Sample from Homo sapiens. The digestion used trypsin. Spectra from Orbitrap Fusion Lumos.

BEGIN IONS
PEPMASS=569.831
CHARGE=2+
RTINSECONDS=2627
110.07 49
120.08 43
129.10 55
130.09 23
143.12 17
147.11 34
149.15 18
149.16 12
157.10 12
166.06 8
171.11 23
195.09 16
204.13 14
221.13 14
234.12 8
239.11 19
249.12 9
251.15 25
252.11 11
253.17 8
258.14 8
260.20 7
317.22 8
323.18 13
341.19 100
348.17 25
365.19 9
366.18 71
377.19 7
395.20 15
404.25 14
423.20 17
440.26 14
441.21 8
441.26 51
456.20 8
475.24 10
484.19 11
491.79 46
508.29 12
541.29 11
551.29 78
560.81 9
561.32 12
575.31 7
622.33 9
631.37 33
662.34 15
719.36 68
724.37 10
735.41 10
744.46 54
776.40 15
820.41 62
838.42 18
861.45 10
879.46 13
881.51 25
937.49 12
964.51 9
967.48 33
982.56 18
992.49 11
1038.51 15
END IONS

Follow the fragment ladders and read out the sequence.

With a charge of 2+, the precursor at m/z 569.831 amounts to 1137.647 Da as a neutral molecule.

y-ion series, C-terminus onward, starting at 19.018 (water plus a proton):
y1 147.11: +128.09 = K
y2 260.20: +113.09 = L/I
y3 317.22: +57.02 = G
y4 404.25: +87.03 = S
y6 631.37: +227.12 = a gap, perhaps A + R, or L/I + N, or Q + V
y7 744.46: +113.09 = L/I
y8 881.51: +137.05 = H
y9 982.56: +101.05 = T
The whole peptide (MH+) lies 156.09 above the last y ion, matching a gap, perhaps R, or G + V

Here is the b series, read from the N-terminus and starting from a proton (1.007):
b(n) 157.10: +156.09 = a gap, perhaps R, or G + V
b(n) 258.14: +101.04 = T
b(n) 395.20: +137.06 = H
b(n) 508.29: +113.09 = L/I
b(n) 622.33: +114.04 = N
b(n) 735.41: +113.08 = L/I
b(n) 879.46: +144.05 = a gap, perhaps G + S
How far from the last b ion to MH+ minus water? 241.18 = a gap, perhaps K + L/I

So far the sequence reads {156.09}THLNLSGLK, with masses in place of the unread parts. Leu and Ile weigh the same, so both are written L.

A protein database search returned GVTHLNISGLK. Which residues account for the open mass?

The gap of 156.09 is GV, calculated 156.090.
The peptide's calculated mass is 1137.651 Da.

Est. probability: 0.99
Fragment annotation: 110.07 is immonium H, 129.10 is a2, 130.09 is y1-NH3, 147.11 is y1, 157.10 is b2, 258.14 is b3, 260.20 is y2, 317.22 is y3, 365.19 is int HLN, 377.19 is b4-H2O, 395.20 is b4, 404.25 is y4, 441.26 is y8++, 491.79 is y9++, 508.29 is b5, 561.32 is parent-NH3++, 622.33 is b6, 631.37 is y6, 735.41 is b7, 744.46 is y7, 861.45 is b9-H2O, 879.46 is b9, 881.51 is y8, 982.56 is y9
Likely interfering peptide: VAFTGSTEIGR, 2+, precursor 569.30. Ions: 171.11 is b2, 575.31 is y5, 662.34 is y6, 719.36 is y7, 820.41 is y8, 967.48 is y9